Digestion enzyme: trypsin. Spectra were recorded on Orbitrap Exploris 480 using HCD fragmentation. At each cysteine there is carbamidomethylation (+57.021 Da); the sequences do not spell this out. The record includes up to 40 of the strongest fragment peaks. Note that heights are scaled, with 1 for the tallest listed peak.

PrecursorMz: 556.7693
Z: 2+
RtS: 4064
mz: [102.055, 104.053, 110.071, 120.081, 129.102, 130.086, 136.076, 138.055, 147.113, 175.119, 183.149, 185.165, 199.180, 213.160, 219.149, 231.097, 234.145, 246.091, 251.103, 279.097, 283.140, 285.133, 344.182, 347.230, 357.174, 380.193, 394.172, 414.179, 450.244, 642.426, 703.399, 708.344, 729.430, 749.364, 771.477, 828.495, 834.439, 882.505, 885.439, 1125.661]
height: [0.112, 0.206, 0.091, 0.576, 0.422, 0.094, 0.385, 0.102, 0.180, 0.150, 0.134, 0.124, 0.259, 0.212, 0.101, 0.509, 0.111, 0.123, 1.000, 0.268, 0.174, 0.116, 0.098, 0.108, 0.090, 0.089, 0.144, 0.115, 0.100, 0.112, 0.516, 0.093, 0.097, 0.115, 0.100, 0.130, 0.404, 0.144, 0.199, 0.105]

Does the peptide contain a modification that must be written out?
No, none.

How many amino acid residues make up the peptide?
Length: 10 residues.

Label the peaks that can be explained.
104.053 → Imm-M
129.102 → y1-18
130.086 → y1-17
136.076 → Imm-Y
147.113 → y1
234.145 → y2
251.103 → a2
279.097 → b2
347.230 → y3
357.174 → int. GADI
703.399 → y7
834.439 → y8

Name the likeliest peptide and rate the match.
* DYMGADIISK (99%)

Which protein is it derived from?
DNA-directed RNA polymerase subunit beta (rpoB, A0A4Q5HJ40, Bacteroides intestinalis), residues 954 to 963.

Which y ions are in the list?
y1, y2, y3, y7 and y8.

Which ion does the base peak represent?
Peak m/z 251.103 -> a2: the first 2 residues (DY), charge 1+, minus CO.